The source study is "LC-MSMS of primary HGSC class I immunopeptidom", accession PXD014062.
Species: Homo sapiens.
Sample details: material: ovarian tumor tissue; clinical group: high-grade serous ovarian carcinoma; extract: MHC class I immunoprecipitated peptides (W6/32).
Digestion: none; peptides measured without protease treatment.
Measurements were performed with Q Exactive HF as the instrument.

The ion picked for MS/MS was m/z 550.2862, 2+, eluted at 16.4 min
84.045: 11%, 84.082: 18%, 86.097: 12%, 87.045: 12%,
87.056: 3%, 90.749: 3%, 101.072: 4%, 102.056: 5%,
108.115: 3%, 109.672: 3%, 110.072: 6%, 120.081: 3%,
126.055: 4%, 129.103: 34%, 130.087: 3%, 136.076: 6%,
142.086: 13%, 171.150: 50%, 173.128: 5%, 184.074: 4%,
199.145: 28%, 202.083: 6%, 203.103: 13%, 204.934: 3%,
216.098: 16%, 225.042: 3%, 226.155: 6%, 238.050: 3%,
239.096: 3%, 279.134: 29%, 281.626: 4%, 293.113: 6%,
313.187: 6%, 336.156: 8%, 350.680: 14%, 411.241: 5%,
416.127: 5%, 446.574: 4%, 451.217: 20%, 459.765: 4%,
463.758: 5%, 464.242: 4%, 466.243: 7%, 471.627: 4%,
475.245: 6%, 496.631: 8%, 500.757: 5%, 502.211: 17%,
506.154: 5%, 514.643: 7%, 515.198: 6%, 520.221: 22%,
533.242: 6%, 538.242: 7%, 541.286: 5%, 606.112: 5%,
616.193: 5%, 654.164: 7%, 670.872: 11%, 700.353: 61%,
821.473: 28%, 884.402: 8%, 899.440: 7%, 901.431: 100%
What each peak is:
y_3 +RQY	466.243
y_5 +PH	700.353
y_5^2	350.680
y_7 +NS	901.431
y_7^2	451.217
y_8^2 +V	500.757
b_2 +VV	199.145
b_3 +N	313.187
y_2-17	293.113
y_7-17	884.402
a_2	171.150
precursor-18^2	541.286
NS-18 internal	184.074
NS internal	202.083
imm Q-17	84.045
imm N	87.056
imm Q	101.072
imm H	110.072
imm Y	136.076
Match: VVNSPHRQY
Assignment confidence: 0.98
Alternatives: none
Mods: none
Chemical formula: C48H74N16O14
Cleavages seen: 5 of 8
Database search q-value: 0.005
Source protein: Solute carrier family 25 member 32 (SLC25A32, Q9H2D1)
Protein positions: 155-163
Order not shown by the fragments: P5-H6, R7-Y9